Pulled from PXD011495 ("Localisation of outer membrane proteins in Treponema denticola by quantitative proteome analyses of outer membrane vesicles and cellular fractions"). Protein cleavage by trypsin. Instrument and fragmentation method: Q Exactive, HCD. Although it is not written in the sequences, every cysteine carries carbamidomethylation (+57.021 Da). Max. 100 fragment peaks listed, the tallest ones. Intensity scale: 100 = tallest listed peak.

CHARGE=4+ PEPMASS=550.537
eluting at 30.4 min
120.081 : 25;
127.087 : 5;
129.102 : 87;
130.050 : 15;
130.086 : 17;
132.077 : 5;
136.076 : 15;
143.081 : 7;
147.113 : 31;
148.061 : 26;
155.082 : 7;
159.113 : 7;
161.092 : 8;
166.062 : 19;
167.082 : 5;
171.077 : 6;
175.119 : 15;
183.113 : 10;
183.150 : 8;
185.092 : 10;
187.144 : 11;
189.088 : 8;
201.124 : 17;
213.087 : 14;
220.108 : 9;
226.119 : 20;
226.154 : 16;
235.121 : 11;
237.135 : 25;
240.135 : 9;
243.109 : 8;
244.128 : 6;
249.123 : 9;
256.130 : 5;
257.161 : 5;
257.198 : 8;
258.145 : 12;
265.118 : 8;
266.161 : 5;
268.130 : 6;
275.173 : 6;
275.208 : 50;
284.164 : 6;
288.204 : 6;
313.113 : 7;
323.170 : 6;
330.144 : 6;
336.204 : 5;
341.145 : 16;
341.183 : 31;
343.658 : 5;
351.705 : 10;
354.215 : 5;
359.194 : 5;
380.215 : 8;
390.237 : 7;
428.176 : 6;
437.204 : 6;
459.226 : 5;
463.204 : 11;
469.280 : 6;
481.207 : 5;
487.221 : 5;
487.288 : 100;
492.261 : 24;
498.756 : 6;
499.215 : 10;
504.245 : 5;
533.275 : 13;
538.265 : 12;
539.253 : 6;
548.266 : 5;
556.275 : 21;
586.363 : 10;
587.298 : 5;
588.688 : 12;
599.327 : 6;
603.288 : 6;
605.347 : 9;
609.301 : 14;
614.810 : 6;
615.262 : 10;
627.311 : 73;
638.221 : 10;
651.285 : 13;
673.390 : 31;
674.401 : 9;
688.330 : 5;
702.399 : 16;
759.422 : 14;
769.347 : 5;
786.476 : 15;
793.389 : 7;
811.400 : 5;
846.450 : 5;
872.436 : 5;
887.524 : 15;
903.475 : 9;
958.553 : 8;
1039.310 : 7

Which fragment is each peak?
y1 (147.11), y2 (275.21), y3 (390.24), y4 (487.29), y5 (586.36), y6 (673.39), y7 (786.48), y8 (887.52), y9 (958.55), b2 (226.15), b3 (354.22), b4 2+ (235.12), b5 (556.28), b6 (627.31), b8 (811.40), y1-H2O (129.10), y1-NH3 (130.09), y2-H2O (257.20), y4-H2O (469.28), b3-H2O (336.20), b4-H2O 2+ (226.12), b5-H2O (538.27), b5-NH3 (539.25), b6-H2O (609.30), b8-H2O (793.39), b11-H2O 2+ (548.27), int(SAP) (256.13), int(SNQ) (330.14), int(PQD) (341.15), int(PDK) (341.18), int(PQDS) (428.18), int(PQDSA) (499.22)

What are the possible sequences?
KPQDSAPSTSNQATISVPDKK [almost certain, 99%]

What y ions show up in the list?
y1, y2, y3, y4, y5, y6, y7, y8 and y9.